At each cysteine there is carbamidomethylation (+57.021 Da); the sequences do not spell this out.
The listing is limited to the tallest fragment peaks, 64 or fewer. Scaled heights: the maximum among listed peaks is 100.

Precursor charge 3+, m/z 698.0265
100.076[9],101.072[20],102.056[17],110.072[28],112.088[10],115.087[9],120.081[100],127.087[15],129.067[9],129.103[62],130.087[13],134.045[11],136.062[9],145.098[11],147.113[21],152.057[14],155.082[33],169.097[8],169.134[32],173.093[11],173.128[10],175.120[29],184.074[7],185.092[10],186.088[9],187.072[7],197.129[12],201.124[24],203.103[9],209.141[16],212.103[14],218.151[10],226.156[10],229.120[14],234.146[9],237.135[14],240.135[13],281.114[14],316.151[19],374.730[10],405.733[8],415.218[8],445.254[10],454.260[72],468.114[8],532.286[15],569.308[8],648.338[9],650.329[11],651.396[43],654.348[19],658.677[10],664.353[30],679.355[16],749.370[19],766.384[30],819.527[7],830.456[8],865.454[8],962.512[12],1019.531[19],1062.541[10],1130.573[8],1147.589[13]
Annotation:
120.08,imm(F)
651.40,b6-H3PO4
766.38,y7
175.12,y1
101.07,imm(Q)
749.37,b6
1019.53,y10
679.36,y6
532.29,y5
1147.59,y11
962.51,y9
445.25,y4
226.16,b4-NH3^2
112.09,imm(R-NH3)
374.73,b7-H3PO4^2
865.45,y8
1130.57,b10
What it could be:
  VVRLS(+79.97)NPVQGPVSFSGNVR	secure
Modified residues: phosphorylation on S5 | Formula: C88H147N28O29P | Theoretical neutral mass: 2091.0626 Da | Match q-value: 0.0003 | From protein: Checkpoint protein kinase (NCU00978, Q7SGE4) | Position in protein: 171-189 | Taxon: Neurospora crassa | Observed mass: 2091.058 Da

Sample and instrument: The sample was obtained from Neurospora crassa. Recorded for this sample: strain: FGSC 2489; genotype: wild type; medium: Vogel's salts, pre-grown on 2% sucrose; treatment: D-xylose; dose: 2 mM; time: 2 minute; extract: IMAC phosphopeptide enrichment. The digest was prepared with trypsin. The mass spectrometer was Q Exactive.